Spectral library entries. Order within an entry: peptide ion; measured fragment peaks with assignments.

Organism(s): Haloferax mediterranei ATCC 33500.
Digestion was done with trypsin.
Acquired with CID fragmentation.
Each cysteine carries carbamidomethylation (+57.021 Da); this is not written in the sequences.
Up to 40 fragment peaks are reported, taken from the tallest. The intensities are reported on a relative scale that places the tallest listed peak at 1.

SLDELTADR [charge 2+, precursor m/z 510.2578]
86.10 0.22 <immonium L/I>; 113.07 0.08; 129.10 0.12; 155.11 0.05; 166.09 0.11;
173.13 1.00 <a2>; 189.09 0.06; 201.12 0.54 <b2>; 202.10 0.15; 217.08 0.11 <internal-DE-CO>;
225.12 0.05; 245.08 0.10 <internal-DE>; 314.10 0.06; 316.15 0.17 <b3>; 341.15 0.06;
358.16 0.18 <internal-LDE>; 361.18 0.13 <y3>; 427.18 0.12 <b4-H2O>; 451.04 0.12; 462.23 0.22 <y4>;
466.73 0.24 <y8²⁺>; 467.26 0.10; 472.44 0.11; 475.34 0.05; 488.08 0.07;
501.31 0.08; 513.77 0.07; 565.26 0.07; 575.31 0.12 <y5>; 606.21 0.07;
616.34 0.13; 641.30 0.08 <b6-H2O>; 687.35 0.07; 704.36 0.14 <y6>; 710.36 0.06;
801.37 0.08 <y7-H2O>; 803.44 0.10; 819.39 0.71 <y7>; 819.84 0.05; 943.44 0.04
Reliability: 90%

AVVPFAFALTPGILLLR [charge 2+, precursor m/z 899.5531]
72.08 0.72 <immonium V>; 116.98 0.11; 147.07 0.15; 171.11 0.37 <b2>; 217.13 0.32 <internal-PF-CO>;
234.17 0.11; 235.11 0.13; 245.13 0.32 <internal-PF>; 270.18 0.24 <b3>; 348.19 0.12;
367.23 0.16 <b4>; 383.26 0.12; 387.21 0.23; 415.24 0.21 <internal-VPFA>; 486.29 0.11;
534.27 0.28 <internal-PFAFA>; 585.34 0.32 <b6>; 654.34 0.12; 764.97 1.00 <y14²⁺>; 765.98 0.11;
781.53 0.64 <y7>; 788.98 0.13; 803.45 0.13 <b8>; 814.51 0.11 <y15²⁺>; 814.99 0.20;
830.04 0.15; 843.08 0.12; 857.35 0.12; 857.41 0.14; 882.58 0.24 <y8>;
883.57 0.11; 968.91 0.11; 995.66 0.26 <y9>; 1013.42 0.11; 1020.46 0.14;
1065.46 0.11; 1066.70 0.17 <y10>; 1142.07 0.11; 1213.77 0.21 <y11>; 1528.91 0.16 <y14>
Reliability: 99%

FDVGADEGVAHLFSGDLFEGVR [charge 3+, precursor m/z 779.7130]
72.08 1.00 <immonium V>; 86.10 0.10 <immonium L/I>; 120.08 0.45 <immonium F>; 129.10 0.07; 147.11 0.05;
183.11 0.05; 187.10 0.06; 191.12 0.07; 217.10 0.08; 226.12 0.15;
235.11 0.27 <a2>; 263.10 0.76 <b2>; 331.21 0.07 <y3>; 334.17 0.05 <a3>; 362.17 0.10 <b3>;
419.19 0.04 <b4>; 462.23 0.05; 607.32 0.07 <y5>; 608.34 0.05; 632.30 0.04;
692.34 0.13 <y20³⁺>; 692.69 0.06; 714.60 0.07; 719.60 0.87; 719.85 0.08;
724.38 0.05 <y13²⁺>; 743.88 0.08; 802.41 0.15 <y15²⁺>; 866.94 0.06 <y16²⁺>; 892.45 0.04 <y8>;
924.45 0.11 <y17²⁺>; 953.13 0.05; 958.80 0.38; 959.96 0.12 <y18²⁺>; 979.47 0.07 <y9>;
988.47 0.49 <y19²⁺>; 1038.02 0.17 <y20²⁺>; 1038.52 0.25 <y20²⁺+i>; 1095.53 0.07 <y21²⁺>; 1126.55 0.09 <y10>
Reliability: 99%

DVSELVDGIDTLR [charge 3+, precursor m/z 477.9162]
55.05 0.09; 72.08 0.94 <immonium V>; 86.10 1.00 <immonium L/I>; 97.10 0.12; 127.09 0.11;
143.12 0.19; 169.10 0.10; 175.12 0.22 <y1>; 185.16 0.09; 187.11 0.39 <a2>;
215.10 0.36 <b2>; 217.08 0.47 <internal-SE>; 240.13 0.10; 244.14 0.09; 284.12 0.12 <b3-H2O>;
326.15 0.11; 330.17 0.23; 331.17 0.10; 334.66 0.11; 364.20 0.12;
382.23 0.10; 385.14 0.11; 389.25 0.10 <y3>; 395.21 0.13 <y7²⁺>; 413.16 0.13 <b4-H2O>;
429.23 0.09; 431.17 0.09 <b4>; 445.18 0.13; 447.56 0.10; 460.73 0.12;
462.70 0.20; 484.57 0.10; 504.28 0.27 <y4>; 526.26 0.11 <b5-H2O>; 544.26 0.17 <b5>;
544.73 0.11; 626.32 0.11; 675.39 0.09; 789.41 0.27 <y7>; 889.48 0.09
Reliability: 99%

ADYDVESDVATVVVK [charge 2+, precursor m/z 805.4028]
72.08 0.41 <immonium V>; 100.11 0.37; 129.10 0.27 <y1-H2O>; 136.08 0.98 <immonium Y>; 147.11 0.42 <y1>;
187.07 0.17 <b2>; 241.12 0.26; 246.18 0.36 <y2>; 279.10 0.53 <internal-DY>; 304.13 0.25;
315.67 0.18; 345.25 0.46 <y3>; 350.13 0.28 <b3>; 370.15 0.20; 378.16 0.19;
394.12 0.30 <internal-DYD>; 447.15 0.24 <b4-H2O>; 465.16 0.79 <b4>; 490.25 0.19; 511.28 0.19;
536.24 0.18; 564.23 0.67 <b5>; 601.26 0.18; 616.40 0.33 <y6>; 652.75 0.21;
728.67 0.19; 745.09 0.22; 783.40 0.25; 790.85 0.16; 795.28 0.17;
796.81 0.17; 796.90 0.16; 830.49 0.38 <y8>; 831.51 0.18; 894.44 0.17;
917.53 0.56 <y9>; 921.15 0.16; 1046.57 1.00 <y10>; 1145.64 0.35 <y11>; 1261.60 0.19
Reliability: 99%